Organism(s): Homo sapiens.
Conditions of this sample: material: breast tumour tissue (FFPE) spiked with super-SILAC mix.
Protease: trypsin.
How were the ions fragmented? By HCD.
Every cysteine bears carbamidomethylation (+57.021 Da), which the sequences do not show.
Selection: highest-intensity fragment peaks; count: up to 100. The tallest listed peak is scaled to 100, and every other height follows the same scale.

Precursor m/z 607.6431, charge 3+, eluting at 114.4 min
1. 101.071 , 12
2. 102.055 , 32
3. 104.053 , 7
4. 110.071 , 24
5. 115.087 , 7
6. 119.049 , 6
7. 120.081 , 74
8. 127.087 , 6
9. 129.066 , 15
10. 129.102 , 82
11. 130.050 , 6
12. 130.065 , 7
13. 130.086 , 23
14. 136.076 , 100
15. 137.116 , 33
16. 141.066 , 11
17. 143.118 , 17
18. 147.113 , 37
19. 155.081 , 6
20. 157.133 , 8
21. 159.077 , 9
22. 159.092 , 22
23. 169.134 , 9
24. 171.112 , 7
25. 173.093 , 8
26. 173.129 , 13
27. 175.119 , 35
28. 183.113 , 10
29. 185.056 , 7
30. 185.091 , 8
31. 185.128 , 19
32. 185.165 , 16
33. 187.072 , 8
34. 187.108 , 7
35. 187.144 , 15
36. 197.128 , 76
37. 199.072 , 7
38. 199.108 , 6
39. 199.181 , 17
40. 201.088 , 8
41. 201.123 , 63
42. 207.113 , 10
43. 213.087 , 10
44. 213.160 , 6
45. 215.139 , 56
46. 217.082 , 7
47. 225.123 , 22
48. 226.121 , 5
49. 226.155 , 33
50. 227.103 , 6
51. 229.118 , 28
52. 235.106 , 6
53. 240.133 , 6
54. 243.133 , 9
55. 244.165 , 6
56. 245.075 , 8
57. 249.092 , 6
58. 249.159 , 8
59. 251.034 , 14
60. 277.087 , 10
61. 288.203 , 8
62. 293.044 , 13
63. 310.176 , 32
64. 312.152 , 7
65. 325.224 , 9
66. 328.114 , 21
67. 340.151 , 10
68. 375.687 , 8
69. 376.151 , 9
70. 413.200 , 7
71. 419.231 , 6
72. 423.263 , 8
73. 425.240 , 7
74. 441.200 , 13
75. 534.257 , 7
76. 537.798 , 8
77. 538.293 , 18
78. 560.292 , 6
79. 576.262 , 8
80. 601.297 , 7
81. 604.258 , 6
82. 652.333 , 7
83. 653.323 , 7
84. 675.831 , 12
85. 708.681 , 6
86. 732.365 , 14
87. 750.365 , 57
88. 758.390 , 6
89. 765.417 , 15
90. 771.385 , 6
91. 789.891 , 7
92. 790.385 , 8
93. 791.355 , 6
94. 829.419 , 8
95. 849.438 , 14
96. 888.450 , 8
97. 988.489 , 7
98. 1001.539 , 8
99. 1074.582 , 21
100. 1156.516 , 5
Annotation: 147.113 -> y1 +K; 310.176 -> y2 +Y; 423.263 -> y3 +I; 538.293 -> y4 +D; 653.323 -> y5 +D; 750.365 -> y6 +P; 375.687 -> y6++; 849.438 -> y7 +V; 1074.582 -> y9 +PK; 537.798 -> y9++; 675.831 -> y11++ +M(+15.99)E; 732.365 -> y12++ +I; 789.891 -> y13++ +D; 243.133 -> b2 +EL; 129.102 -> y1-H2O; 130.086 -> y1-NH3; 225.123 -> b2-H2O; 340.151 -> b3-H2O; 102.055 -> a1; 215.139 -> a2; 325.224 -> PKV internal; 328.114 -> PDD internal; 376.151 -> DIM(+15.99) internal; 441.200 -> PDDI internal; 604.258 -> PDDIY internal; 652.333 -> PKVPDD internal; 104.053 -> imm M; 136.076 -> imm Y
Proposed sequence: ELDIM(+15.99)EPKVPDDIYK, very high
Formula: C81H129N17O28S | Error: +8.8 ppm | Explained intensity: 41% | Bonds covered: 11 of 14 | Source protein: 26S proteasome non-ATPase regulatory subunit 2 (PSMD2, Q13200) | Protein's organism: Homo sapiens